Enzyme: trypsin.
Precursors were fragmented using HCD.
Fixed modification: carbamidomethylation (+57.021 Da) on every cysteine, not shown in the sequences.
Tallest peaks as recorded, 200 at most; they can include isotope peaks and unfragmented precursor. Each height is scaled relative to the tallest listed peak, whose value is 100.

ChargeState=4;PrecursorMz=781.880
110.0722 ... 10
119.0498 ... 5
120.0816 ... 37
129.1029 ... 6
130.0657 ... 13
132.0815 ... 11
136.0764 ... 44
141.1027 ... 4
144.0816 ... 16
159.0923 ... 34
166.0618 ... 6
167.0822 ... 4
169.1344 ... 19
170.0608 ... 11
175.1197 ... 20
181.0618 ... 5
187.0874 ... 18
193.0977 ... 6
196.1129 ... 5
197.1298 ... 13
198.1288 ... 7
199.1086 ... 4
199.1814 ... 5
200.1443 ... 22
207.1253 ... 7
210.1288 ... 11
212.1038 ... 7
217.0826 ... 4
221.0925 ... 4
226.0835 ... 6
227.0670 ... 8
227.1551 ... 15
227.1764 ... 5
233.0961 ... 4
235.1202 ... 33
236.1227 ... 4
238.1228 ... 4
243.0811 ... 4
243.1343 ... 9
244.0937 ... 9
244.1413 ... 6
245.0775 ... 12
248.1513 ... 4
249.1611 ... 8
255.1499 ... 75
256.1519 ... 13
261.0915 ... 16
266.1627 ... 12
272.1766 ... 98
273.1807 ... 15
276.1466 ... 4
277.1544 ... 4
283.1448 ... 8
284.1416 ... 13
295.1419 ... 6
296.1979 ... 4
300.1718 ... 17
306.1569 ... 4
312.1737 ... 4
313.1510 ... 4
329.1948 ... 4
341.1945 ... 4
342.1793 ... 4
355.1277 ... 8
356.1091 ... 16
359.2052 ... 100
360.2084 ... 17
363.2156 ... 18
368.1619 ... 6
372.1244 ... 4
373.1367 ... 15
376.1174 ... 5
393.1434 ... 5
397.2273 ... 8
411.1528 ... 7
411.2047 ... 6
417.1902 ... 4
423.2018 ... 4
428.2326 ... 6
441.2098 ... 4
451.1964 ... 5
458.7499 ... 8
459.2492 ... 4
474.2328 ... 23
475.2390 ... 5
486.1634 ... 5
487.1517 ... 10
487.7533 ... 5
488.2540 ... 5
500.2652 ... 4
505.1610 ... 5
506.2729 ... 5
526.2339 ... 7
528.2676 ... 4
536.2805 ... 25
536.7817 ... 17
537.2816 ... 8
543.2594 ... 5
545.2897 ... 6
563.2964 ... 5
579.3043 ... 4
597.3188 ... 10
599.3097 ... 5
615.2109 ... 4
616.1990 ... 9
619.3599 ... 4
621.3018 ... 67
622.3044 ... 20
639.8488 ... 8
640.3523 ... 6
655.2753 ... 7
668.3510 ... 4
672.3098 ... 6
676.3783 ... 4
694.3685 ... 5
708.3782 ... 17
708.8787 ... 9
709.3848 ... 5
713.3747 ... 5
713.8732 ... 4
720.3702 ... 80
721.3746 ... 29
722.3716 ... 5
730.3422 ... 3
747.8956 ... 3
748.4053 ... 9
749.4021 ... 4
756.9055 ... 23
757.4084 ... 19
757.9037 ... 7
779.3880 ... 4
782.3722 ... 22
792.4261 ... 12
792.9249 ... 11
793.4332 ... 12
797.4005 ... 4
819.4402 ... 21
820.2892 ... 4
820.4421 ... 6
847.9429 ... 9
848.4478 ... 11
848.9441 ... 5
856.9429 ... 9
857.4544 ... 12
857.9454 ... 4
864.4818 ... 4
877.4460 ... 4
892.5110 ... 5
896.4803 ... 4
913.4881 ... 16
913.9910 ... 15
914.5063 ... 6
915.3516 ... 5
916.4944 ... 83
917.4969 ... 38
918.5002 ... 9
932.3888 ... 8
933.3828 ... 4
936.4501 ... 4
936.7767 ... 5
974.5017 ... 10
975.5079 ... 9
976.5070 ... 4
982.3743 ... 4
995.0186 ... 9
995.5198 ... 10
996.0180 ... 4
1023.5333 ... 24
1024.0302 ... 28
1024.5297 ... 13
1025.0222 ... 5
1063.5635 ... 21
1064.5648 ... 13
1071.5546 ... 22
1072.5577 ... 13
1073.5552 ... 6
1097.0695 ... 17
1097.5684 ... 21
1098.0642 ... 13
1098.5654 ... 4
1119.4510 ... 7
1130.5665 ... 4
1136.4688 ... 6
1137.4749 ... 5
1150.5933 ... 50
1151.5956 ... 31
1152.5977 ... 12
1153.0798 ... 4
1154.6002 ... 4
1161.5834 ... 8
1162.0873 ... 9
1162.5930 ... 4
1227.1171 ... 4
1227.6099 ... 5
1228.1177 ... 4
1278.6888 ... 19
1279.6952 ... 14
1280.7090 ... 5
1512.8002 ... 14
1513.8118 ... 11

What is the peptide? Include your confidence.
WIQDEMEFGYIEAPHKSFPVVFDSPR, probability 0.99

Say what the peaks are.
110.0722 Imm-H, 120.0816 Imm-F, 136.0764 Imm-Y, 159.0923 Imm-W, 169.1344 internal PV-CO, 175.1197 y1, 193.0977 internal GY-CO, 197.1298 internal PV, 207.1253 internal PH-CO, 217.0826 internal DE-CO, 221.0925 internal GY, 227.0670 internal DE-H2O, 233.0961 internal EM-CO, 235.1202 internal PH, 236.1227 internal PH isotope, 243.0811 internal EM-H2O, 243.1343 internal IE, 244.0937 internal QD, 245.0775 internal DE, 249.1611 internal YI-CO, 261.0915 internal EM, 266.1627 internal HK, 272.1766 y2, 273.1807 y2 isotope, 277.1544 internal YI, 296.1979 internal PVV, 300.1718 b2, 306.1569 internal APH, 341.1945 y3-H2O, 342.1793 y3-NH3, 355.1277 internal QDE-H2O, 359.2052 y3, 360.2084 y3 isotope, 363.2156 internal PHK, 368.1619 internal FGY, 373.1367 internal QDE, 376.1174 internal DEM, 411.2047 b3-NH3, 428.2326 b3, 458.7499 y8^2+, 459.2492 y8^2+ isotope, 474.2328 y4, 475.2390 y4 isotope, 500.2652 internal HKSF, 505.1610 internal DEME, 526.2339 b4-NH3, 543.2594 b4, 597.3188 internal PHKSF, 621.3018 y5, 622.3044 y5 isotope, 639.8488 y11^2+, 640.3523 y11^2+ isotope, 655.2753 b5-NH3, 694.3685 internal PHKSFP, 708.3782 y12^2+, 708.8787 y12^2+ isotope, 709.3848 y12^2+ 2nd isotope, 720.3702 y6, 721.3746 y6 isotope, 722.3716 y6 2nd isotope, 747.8956 y13-H2O^2+, 756.9055 y13^2+, 757.4084 y13^2+ isotope, 757.9037 y13^2+ 2nd isotope, 792.4261 y14^2+, 792.9249 y14^2+ isotope, 793.4332 y14^2+ 2nd isotope, 819.4402 y7, 820.4421 y7 isotope, 847.9429 y15-H2O^2+, 848.4478 y15-H2O^2+ isotope, 848.9441 y15-H2O^2+ 2nd isotope, 856.9429 y15^2+, 913.4881 y16^2+, 913.9910 y16^2+ isotope, 915.3516 b7-NH3, 916.4944 y8, 917.4969 y8 isotope, 918.5002 y8 2nd isotope, 932.3888 b7, 995.0186 y17^2+, 995.5198 y17^2+ isotope, 996.0180 y17^2+ 2nd isotope, 1023.5333 y18^2+, 1024.0302 y18^2+ isotope, 1024.5297 y18^2+ 2nd isotope, 1025.0222 y18^2+ 3rd isotope, 1063.5635 y9, 1064.5648 y9 isotope, 1097.0695 y19^2+, 1097.5684 y19^2+ isotope, 1098.0642 y19^2+ 2nd isotope, 1098.5654 y19^2+ 3rd isotope, 1119.4510 b9-NH3, 1136.4688 b9, 1137.4749 b9 isotope, 1150.5933 y10, 1151.5956 y10 isotope, 1152.5977 y10 2nd isotope, 1153.0798 y20-NH3^2+, 1161.5834 y20^2+, 1162.0873 y20^2+ isotope, 1162.5930 y20^2+ 2nd isotope, 1227.1171 y21^2+, 1227.6099 y21^2+ isotope, 1228.1177 y21^2+ 2nd isotope, 1278.6888 y11, 1279.6952 y11 isotope, 1280.7090 y11 2nd isotope, 1512.8002 y13, 1513.8118 y13 isotope

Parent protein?
Protein-arginine deiminase type-1 (PADI1, Q9ULC6), residues 349 to 374.

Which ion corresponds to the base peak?
The signal at m/z 359.2052 is annotated y3: the last 3 residues (SPR), charge 1+.

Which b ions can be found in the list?
b2, b3, b4, b7 and b9.

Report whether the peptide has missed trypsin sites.
Missed sites: 1, after K16.